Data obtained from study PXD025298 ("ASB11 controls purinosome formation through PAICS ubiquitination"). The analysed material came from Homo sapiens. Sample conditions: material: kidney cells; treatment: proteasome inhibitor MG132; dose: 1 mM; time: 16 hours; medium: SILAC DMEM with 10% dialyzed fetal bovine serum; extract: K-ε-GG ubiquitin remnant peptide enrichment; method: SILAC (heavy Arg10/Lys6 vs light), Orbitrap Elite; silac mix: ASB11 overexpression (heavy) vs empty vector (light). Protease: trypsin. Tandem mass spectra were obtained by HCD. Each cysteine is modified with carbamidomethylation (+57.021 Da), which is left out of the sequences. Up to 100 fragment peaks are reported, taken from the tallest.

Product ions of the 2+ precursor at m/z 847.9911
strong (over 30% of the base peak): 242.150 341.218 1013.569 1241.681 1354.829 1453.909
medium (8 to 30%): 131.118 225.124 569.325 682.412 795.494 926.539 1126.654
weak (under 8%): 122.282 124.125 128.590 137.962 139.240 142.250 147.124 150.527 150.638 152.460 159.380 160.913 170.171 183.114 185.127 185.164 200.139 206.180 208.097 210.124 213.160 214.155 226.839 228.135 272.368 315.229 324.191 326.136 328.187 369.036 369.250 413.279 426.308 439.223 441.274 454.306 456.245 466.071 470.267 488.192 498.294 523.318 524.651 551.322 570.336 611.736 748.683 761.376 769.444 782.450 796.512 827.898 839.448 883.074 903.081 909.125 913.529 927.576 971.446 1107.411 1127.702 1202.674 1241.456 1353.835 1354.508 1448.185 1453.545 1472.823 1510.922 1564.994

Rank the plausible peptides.
IQVIDISMILAEAIR(+10.01)
Confidence: 99%

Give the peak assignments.
y1 185.127, int(VI-CO) 185.164, int(QV-CO) 200.139, int(VI) 213.160, a2 214.155, b2-NH3 225.124, int(QV) 228.135, b2 242.150, b3-NH3 324.191, int(VID) 328.187, b3 341.218, y3 369.250, a4 426.308, int(VIDI) 441.274, b4 454.306, int(QVID) 456.245, y4 498.294, b5-H2O 551.322, b5 569.325, b5 iso1 570.336, b6 682.412, b7 769.444, y14-H2O++ 782.450, y7 795.494, y8 926.539, b9 1013.569, b10 1126.654, y11 1241.681